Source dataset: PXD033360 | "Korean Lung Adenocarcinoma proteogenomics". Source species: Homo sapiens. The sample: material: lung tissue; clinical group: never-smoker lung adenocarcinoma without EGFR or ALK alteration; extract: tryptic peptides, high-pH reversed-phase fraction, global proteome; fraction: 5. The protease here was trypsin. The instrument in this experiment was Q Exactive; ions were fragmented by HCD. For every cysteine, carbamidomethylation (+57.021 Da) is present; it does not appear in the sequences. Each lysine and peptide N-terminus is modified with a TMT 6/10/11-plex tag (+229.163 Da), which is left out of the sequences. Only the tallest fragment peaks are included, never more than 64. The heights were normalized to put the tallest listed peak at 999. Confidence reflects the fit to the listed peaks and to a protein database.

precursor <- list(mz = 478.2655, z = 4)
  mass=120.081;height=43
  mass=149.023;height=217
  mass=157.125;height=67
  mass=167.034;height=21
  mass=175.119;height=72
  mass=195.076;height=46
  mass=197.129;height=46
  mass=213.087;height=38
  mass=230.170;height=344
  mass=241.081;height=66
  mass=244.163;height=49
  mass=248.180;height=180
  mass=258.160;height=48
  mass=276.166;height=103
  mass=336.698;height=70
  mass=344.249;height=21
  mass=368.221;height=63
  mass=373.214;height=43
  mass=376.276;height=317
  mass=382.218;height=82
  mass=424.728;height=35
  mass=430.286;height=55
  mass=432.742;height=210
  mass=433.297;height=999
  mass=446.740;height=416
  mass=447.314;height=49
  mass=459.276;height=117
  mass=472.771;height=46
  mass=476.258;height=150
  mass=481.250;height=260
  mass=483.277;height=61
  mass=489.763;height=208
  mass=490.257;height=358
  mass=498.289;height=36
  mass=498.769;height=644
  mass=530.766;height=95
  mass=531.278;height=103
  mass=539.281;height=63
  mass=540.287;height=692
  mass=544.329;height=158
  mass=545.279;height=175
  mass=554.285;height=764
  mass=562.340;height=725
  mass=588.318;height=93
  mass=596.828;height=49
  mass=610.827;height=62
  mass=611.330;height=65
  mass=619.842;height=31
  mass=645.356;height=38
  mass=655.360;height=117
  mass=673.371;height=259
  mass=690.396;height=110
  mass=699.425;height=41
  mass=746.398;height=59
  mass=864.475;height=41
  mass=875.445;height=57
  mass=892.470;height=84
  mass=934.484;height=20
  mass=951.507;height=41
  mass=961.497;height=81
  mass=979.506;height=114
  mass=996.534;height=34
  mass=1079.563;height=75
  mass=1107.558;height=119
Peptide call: REFTESQLQEGK (99%)
Theoretical neutral mass: 1909.0311 Da; Error: +0.9 ppm; Explained intensity: 61%; Protein: Transgelin (TAGLN, Q01995); Position in protein: 161-172; Species: Homo sapiens; Observed mass: 1909.033 Da
Fragment annotation: [(120.081, "imm F"), (230.170, "whole tag"), (258.160, "b2²⁺"), (336.698, "y4-H2O²⁺"), (373.214, "b4-H2O²⁺"), (376.276, "y1"), (382.218, "b4²⁺"), (433.297, "y2"), (446.740, "b5²⁺"), (481.250, "b6-H2O²⁺"), (490.257, "b6²⁺"), (498.289, "b2-NH3"), (544.329, "y3-H2O"), (545.279, "b7-H2O²⁺"), (554.285, "b7²⁺"), (562.340, "y3"), (610.827, "b8²⁺"), (611.330, "b8²⁺ iso1"), (645.356, "b3-NH3"), (673.371, "y4-NH3"), (690.396, "y4"), (746.398, "b4-NH3"), (864.475, "a5"), (875.445, "b5-NH3"), (892.470, "b5"), (951.507, "a6"), (961.497, "b6-H2O"), (979.506, "b6"), (1079.563, "a7"), (1107.558, "b7")]